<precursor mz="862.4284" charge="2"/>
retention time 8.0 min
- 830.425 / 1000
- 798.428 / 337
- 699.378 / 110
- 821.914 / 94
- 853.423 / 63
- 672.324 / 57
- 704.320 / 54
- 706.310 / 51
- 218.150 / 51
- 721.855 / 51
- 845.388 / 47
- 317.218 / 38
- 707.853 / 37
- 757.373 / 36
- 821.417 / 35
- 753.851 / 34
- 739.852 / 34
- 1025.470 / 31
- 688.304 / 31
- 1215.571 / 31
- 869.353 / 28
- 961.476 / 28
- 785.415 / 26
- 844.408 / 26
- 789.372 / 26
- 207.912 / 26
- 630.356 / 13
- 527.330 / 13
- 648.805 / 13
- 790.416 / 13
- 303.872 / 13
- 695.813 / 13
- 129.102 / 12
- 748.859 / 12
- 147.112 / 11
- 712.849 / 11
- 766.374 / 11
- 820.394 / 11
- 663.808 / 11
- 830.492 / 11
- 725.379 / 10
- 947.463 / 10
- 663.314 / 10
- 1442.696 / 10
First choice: RLKEGDTM(+15.99)M(+15.99)GQQVAK
Certainty: secure, 99%
Chemical formula: C69H122N22O25S2; Backbone bonds with an ion: 7 of 14; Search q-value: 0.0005; From protein: Prostaglandin reductase 1 (PTGR1, Q14914); Neutral mass: 1722.842 Da
Fragment ions: 129.102 y_1-H2O | 147.112 y_1 | 218.150 y_2 | 317.218 y_3 | 527.330 b_4 | 630.356 y_6 | 695.813 b_12-NH3 2+ | 699.378 b_6 | 704.320 b_12 2+ | 753.851 b_13 2+ | 789.372 b_14 2+ | 830.425 p-CH4SO 2+ | 853.423 p-H2O 2+ | 947.463 b_8 | 961.476 y_9-CH4SO | 1025.470 y_9 | 1215.571 b_11-CH4SO | 1442.696 b_13-CH4SO

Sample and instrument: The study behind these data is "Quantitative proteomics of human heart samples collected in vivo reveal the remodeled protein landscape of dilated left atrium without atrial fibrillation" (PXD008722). organism=Homo sapiens. Sample details: material: right atrium biopsy; clinical group: mitral valve regurgitation; fraction: 7. The digesting enzyme was trypsin. The measurements used Q Exactive as the mass spectrometer and HCD for fragmentation.